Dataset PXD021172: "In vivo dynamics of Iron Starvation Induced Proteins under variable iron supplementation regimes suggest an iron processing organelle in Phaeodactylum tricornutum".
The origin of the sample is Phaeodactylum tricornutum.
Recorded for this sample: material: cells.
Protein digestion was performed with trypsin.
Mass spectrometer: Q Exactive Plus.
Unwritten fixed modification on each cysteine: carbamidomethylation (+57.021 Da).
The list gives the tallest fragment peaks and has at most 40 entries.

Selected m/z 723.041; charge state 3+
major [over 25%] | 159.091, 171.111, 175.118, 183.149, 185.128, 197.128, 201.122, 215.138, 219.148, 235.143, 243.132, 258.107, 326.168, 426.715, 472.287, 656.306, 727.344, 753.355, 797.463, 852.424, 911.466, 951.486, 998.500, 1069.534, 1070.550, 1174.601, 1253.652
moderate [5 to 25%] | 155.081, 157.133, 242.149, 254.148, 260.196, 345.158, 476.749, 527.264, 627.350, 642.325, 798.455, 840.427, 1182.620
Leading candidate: ELTPSLCLAIASALAEQSHR (99%)
Modifications: only the fixed ones
Calculated mass: 2166.1103 Da
Organism: Phaeodactylum tricornutum
Order not shown by the fragments: E1-L2, T3-L8, Q17-H19
Annotation: y1 175.118, y4 527.264, y5 656.306, y6 727.344, y7 840.427, y8 911.466, y9 998.500, y10 1069.534, y11 1182.620, y12 1253.652, b2 243.132, b3-H2O 326.168, a2 215.138, internal LA-CO 157.133, internal LA 185.128, internal SL 201.122, internal EQ 258.107, internal CLA 345.158, internal PSLCLA 642.325